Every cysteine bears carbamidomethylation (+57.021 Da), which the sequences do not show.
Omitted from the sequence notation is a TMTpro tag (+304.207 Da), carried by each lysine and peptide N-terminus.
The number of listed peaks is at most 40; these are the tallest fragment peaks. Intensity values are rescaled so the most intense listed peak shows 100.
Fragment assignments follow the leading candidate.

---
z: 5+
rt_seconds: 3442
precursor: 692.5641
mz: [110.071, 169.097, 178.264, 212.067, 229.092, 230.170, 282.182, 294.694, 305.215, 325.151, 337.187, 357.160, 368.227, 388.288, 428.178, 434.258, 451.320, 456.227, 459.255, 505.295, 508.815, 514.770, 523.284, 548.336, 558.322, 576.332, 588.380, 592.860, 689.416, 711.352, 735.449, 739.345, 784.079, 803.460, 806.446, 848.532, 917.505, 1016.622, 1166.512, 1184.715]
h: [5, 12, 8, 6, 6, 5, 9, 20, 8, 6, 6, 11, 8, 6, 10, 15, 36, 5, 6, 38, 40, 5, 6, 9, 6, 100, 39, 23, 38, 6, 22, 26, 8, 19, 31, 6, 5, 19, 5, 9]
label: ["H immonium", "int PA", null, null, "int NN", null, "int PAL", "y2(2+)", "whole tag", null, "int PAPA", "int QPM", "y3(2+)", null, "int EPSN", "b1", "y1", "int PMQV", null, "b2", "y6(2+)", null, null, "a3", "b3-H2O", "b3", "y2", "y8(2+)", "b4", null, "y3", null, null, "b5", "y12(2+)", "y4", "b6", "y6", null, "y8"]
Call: EAALNNQPMQVM[+15.9949]AEPSNEPAPALFHK
Confidence in the match: 50%
Other contenders: EAALNNQPM[+15.9949]QVMAEPSNEPAPALFHK (45%)
The doubt is over which residue is modified.

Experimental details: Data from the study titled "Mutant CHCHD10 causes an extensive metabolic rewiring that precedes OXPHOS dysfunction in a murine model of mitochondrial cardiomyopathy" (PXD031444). This one is from Mus musculus. The sample: material: heart. The proteins had been digested by trypsin. Fragmentation: HCD; instrument: Orbitrap Fusion Lumos.